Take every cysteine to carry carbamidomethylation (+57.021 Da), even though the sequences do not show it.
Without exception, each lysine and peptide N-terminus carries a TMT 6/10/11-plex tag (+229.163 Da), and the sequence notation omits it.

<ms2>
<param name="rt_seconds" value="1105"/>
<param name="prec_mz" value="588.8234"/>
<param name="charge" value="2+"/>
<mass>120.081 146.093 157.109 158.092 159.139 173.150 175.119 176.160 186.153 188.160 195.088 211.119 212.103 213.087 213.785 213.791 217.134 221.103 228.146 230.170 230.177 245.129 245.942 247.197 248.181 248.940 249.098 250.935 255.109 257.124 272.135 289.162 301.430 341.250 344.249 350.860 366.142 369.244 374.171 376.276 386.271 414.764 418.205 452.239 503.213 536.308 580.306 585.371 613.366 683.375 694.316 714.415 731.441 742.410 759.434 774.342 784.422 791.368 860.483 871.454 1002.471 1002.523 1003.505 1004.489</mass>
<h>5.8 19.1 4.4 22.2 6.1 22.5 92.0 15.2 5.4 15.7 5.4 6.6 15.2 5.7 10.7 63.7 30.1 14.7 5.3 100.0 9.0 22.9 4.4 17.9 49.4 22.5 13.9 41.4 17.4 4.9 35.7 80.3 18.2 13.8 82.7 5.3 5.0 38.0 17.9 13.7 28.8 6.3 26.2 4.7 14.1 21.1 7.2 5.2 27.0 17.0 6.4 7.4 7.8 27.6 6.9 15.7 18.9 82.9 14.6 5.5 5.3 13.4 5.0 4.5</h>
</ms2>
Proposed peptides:
1) RPFEENR: 98%
Modifications: only the fixed ones | Monoisotopic mass: 1175.6250 Da | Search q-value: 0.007 | Source protein: Heterogeneous nuclear ribonucleoprotein U-like protein 1 (Hnrnpul1, Q8VDM6) | Order taken from the database: F3-E4
Marked peaks:
- 120.081: imm(F)
- 157.109: y1-H2O
- 158.092: y1-NH3
- 175.119: y1
- 230.170: whole tag
- 272.135: y2-NH3
- 289.162: y2
- 374.171: internal PFE
- 386.271: b1
- 418.205: y3
- 503.213: internal PFEE
- 580.306: prec-NH3(2+)
- 613.366: b3-NH3
- 694.316: y5
- 731.441: a4
- 742.410: b4-NH3
- 759.434: b4
- 774.342: y6-NH3
- 791.368: y6
- 871.454: b5-NH3
- 1002.523: b6

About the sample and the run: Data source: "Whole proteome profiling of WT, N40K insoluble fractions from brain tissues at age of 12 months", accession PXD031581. The sample comes from Mus musculus. Digestion of the proteins employed trypsin. Data were collected with HCD fragmentation on Q Exactive HF.